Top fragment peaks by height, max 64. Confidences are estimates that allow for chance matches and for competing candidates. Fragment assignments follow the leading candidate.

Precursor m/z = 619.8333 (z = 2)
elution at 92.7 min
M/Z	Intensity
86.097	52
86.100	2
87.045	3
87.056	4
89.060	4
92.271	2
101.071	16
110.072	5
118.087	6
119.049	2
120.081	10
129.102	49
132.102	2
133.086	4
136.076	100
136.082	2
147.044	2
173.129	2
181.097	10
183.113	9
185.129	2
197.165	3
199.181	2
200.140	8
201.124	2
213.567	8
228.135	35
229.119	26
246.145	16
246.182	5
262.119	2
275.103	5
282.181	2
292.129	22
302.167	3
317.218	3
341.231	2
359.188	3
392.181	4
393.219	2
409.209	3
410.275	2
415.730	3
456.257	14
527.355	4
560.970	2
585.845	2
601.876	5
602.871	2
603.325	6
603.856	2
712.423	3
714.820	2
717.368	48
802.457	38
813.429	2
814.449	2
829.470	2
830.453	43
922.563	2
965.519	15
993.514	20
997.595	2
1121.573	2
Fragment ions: 86.10 is Imm-L/I, 87.06 is Imm-N, 101.07 is Imm-Q, 118.09 is y1, 120.08 is Imm-F, 136.08 is Imm-Y, 185.13 is int(LA), 228.14 is y2-H2O, 229.12 is y2-NH3, 246.15 is y2, 262.12 is int(FN), 292.13 is int(YQ), 302.17 is b5²⁺, 341.23 is b3, 359.19 is b6²⁺, 392.18 is y3-NH3, 409.21 is y3, 415.73 is b7²⁺, 456.26 is b4, 603.33 is b5, 717.37 is b6, 802.46 is a7, 813.43 is b7-NH3, 830.45 is b7, 965.52 is a8, 993.51 is b8, 1121.57 is b9
Peptide: RLADFNIYQV - high
Modifications: none; Elemental formula: C57H87N15O16; Error: +5.3 ppm; Explained intensity: 75%; Source protein: Bridge-like lipid transfer protein family member 3B (BLTP3B, A0JNW5); Location: 461-470; Organism: Homo sapiens; Precursor neutral mass: 1237.652 Da
Probably mixed in: KLLDELPIAKV (2+, m/z 619.89): 246.18 is y2, 317.22 is y3, 527.36 is y5, 712.42 is b6, 922.56 is b8, 997.60 is y9

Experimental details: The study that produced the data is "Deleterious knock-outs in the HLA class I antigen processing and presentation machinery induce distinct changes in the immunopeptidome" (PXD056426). The sample comes from Homo sapiens. Experimental condition: strain: HAP1; material: cultured cells; extract: HLA class I immunopeptides (W6/32 immunoprecipitation). Measurement was carried out with no protease digestion. Fragmentation was carried out by HCD, with Q Exactive HF as the instrument.